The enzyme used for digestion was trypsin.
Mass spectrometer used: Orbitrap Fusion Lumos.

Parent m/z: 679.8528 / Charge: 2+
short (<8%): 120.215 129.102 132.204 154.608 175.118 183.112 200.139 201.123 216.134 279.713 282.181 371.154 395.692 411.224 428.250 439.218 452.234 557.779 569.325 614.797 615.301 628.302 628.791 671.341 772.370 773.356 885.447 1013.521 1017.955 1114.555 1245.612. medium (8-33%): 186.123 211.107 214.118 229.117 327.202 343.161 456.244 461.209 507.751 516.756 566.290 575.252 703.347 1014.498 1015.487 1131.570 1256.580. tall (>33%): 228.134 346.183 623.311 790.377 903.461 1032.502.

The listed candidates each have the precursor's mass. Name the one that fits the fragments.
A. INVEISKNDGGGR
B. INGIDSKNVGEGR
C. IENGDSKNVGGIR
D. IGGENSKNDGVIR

Result: A, INVEISKNDGGGR.

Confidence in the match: confident
Marked peaks: y8 at 790.377; b2 at 228.134; y9 at 903.461; y10 at 1032.502; y4 at 346.183; y12²⁺ at 623.311; y11²⁺ at 566.290; y11 at 1131.570; b3 at 327.202; y6 at 575.252; y7 at 703.347; b4 at 456.244; internal-NVE at 343.161; internal-NV-CO at 186.123; y10²⁺ at 516.756; internal-VE at 229.117; y10-H2O²⁺ at 507.751; internal-NV at 214.118; b2-NH3 at 211.107; y10-H2O at 1014.498; y5 at 461.209; internal-IS-H2O at 183.112; y9²⁺ at 452.234; b9 at 1013.521; precursor-NH3²⁺ at 671.341; y8-NH3 at 773.356; a2 at 200.139; y12 at 1245.612; b4-NH3 at 439.218; y9-H2O at 885.447; y12-NH3²⁺ isotope at 615.301; a4 at 428.250; y1 at 175.118; internal-IS at 201.123; y8-H2O at 772.370; y12-NH3²⁺ at 614.797; b5 at 569.325; internal-SK at 216.134; y11-NH3 at 1114.555; y11-NH3²⁺ at 557.779; y8²⁺ at 395.692